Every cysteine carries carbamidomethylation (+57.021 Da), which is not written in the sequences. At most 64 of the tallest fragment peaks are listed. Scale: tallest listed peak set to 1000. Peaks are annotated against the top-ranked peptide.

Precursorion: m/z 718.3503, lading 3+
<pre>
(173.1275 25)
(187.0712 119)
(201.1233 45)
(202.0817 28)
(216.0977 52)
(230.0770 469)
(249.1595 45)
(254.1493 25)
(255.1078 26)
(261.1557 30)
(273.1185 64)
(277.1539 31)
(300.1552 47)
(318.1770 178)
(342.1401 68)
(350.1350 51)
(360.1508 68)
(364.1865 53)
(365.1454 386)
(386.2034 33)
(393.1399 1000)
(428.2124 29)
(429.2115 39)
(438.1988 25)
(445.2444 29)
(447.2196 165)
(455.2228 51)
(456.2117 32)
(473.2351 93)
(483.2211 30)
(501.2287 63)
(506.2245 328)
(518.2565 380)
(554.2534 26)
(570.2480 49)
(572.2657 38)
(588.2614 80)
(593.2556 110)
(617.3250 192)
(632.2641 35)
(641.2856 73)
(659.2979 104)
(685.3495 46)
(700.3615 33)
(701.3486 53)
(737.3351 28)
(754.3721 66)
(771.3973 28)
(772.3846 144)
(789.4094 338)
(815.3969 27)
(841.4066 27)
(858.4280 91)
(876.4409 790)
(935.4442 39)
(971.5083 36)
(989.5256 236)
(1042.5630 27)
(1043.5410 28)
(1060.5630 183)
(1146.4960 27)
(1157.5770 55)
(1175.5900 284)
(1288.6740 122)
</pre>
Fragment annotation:
y2: 261.1557
y3: 318.1770
y4: 447.2196
y5: 518.2565
y6: 617.3250
y8: 789.4094
y9: 876.4409
y10: 989.5256
y11: 1060.5630
y12: 1175.5900
y13: 1288.6740
b2: 230.0770
b3: 393.1399
b4: 506.2245
b5: 593.2556
y4-H2O: 429.2115
y5-NH3: 501.2287
y7-H2O: 700.3615
y7-NH3: 701.3486
y8-H2O: 771.3973
y8-NH3: 772.3846
y8-H2O²⁺: 386.2034
y9-H2O: 858.4280
y10-H2O: 971.5083
y11-NH3: 1043.5410
y12-H2O: 1157.5770
b6-H2O: 632.2641
b11-H2O: 1146.4960
a2: 202.0817
a3: 365.1454
int LS-CO: 173.1275
int DA: 187.0712
int LS: 201.1233
int SQ: 216.0977
int YL-CO: 249.1595
int GSQ-H2O: 255.1078
int GSQ: 273.1185
int YL: 277.1539
int LDA: 300.1552
int SGSQ: 360.1508
int YLS: 364.1865
int QLDA: 428.2124
Assignment: [Carbamyl]-GEYLSGSQLDALSATVAEGNK (fairly high, 90%)
PTMs: carbamylation on the N-terminus
Intensity explained: 86%
Cleavages seen: 15 of 20
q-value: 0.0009
Protein's organism: Synechocystis sp.

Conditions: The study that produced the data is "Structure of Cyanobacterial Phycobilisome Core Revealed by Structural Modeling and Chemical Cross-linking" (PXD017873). The biological source of the sample is Synechocystis sp. PCC 6803 substr. GT-S. Sample details: treatment: BS3 chemical cross-linking. Proteins were cut into peptides with trypsin. Instrument: Q Exactive HF.